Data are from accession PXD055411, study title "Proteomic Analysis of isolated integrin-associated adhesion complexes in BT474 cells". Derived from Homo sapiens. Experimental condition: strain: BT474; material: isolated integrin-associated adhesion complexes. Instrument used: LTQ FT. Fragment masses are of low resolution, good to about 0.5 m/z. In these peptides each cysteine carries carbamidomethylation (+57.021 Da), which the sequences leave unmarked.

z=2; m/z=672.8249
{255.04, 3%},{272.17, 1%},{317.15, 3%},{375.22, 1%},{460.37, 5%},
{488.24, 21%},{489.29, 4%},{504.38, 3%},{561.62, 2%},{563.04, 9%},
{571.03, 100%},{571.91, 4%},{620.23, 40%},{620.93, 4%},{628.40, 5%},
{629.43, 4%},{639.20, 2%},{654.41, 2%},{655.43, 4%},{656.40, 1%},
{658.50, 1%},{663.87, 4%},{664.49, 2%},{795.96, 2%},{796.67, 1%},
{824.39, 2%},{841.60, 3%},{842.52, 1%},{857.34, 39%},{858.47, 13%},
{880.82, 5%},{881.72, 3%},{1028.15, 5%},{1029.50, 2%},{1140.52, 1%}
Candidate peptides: unidentified
Observed mass: 1343.635 Da